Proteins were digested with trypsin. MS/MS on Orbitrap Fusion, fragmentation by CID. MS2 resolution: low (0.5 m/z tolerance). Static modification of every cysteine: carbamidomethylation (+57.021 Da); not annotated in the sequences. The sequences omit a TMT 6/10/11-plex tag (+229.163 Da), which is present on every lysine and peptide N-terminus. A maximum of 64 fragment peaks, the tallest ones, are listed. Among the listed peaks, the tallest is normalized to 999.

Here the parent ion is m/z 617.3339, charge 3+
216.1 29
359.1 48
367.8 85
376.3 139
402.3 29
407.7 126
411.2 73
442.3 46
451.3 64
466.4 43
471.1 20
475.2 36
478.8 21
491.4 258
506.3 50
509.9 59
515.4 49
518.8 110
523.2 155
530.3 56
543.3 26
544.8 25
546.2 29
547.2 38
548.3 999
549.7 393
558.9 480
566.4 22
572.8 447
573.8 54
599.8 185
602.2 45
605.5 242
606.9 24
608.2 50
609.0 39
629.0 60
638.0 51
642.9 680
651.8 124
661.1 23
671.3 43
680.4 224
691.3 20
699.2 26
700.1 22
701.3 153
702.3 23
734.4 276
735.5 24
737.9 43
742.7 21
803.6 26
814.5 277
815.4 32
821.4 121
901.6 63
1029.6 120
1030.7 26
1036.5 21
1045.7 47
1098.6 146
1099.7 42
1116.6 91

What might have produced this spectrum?
GWEVISQSWGDK
Conf.: 0.99
Could also be: none close

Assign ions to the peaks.
367.8 y4^2, 376.3 y1, 407.7 b5^2, 411.2 y5^2, 442.3 b6-18^2, 451.3 b6^2, 475.2 y6^2, 491.4 y2, 515.4 b7^2, 518.8 y7^2, 530.3 y3-18, 548.3 y3, 549.7 b8-18^2, 558.9 b8^2, 642.9 b9-18^2, 651.8 b9^2, 680.4 b10^2 or y10-18^2, 701.3 b4, 702.3 b4 M+1, 734.4 y4, 735.5 y4 M+1, 737.9 b11^2, 814.5 b5, 815.4 b5 M+1, 821.4 y5, 901.6 b6, 1029.6 b7, 1030.7 b7 M+1, 1036.5 y7, 1098.6 b8-18, 1099.7 b8-18 M+1, 1116.6 b8

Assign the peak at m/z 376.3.
The peak at m/z 376.3 is assigned to y1, which represents the last residue (K), charge 1+.

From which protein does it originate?
Uncharacterized protein (PAPYR_1425, A0ABQ8USX0), residues 698 to 709.

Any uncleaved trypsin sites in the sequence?
Missed cleavages: none.